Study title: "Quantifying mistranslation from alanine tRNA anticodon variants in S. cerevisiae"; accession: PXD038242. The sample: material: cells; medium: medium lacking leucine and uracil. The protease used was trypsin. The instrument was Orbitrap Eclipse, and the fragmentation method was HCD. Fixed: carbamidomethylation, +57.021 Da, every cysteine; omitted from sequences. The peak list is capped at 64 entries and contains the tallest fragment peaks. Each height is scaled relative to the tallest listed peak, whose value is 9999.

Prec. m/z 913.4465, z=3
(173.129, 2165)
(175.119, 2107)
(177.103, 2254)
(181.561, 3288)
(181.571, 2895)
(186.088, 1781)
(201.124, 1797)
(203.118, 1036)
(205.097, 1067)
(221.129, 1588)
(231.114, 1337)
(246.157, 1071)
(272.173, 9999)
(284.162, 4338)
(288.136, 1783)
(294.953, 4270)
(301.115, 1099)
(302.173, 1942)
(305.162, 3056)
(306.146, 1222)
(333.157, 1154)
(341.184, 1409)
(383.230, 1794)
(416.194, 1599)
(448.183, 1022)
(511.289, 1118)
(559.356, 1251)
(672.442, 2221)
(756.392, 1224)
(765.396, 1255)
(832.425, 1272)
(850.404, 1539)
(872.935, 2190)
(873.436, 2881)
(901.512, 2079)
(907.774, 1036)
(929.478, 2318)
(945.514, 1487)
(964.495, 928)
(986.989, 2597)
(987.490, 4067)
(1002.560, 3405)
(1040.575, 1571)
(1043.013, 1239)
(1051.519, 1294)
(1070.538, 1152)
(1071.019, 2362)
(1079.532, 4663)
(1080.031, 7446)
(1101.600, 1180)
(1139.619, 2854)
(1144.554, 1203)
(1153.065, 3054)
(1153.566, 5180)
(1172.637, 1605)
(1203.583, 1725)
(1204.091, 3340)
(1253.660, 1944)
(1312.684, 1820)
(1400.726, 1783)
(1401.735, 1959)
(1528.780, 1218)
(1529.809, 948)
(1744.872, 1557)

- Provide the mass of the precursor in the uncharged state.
  2737.318 Da, where the mass equals 3 times (m/z − 1.00728).

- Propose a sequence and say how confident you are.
  GAGFTFGQDISEQFNHTNDLSLIAR, probability 0.99

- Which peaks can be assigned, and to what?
  175.119: y1, 246.157: y2, 559.356: y5, 672.442: y6, 901.512: y8, 1002.560: y9, 1139.619: y10, 1253.660: y11, 1400.726: y12, 1528.780: y13, 1744.872: y15, 872.935: y15^2+, 929.478: y16^2+, 986.989: y17^2+, 1079.532: y19^2+, 1153.065: y20^2+, 1203.583: y21^2+, 186.088: b3, 333.157: b4, 756.392: y13-NH3^2+, 1071.019: y19-NH3^2+, 1144.554: y20-NH3^2+, 416.194: b5-H2O, 305.162: a4, 907.774: precursor-NH3^3+, 288.136: internal GFT-H2O, 301.115: internal GQD, 306.146: internal GFT, 448.183: internal FGQD, 873.436: y15^2+ isotope, 987.490: y17^2+ isotope, 1080.031: y19^2+ isotope, 1153.566: y20^2+ isotope, 1204.091: y21^2+ isotope, 1401.735: y12 isotope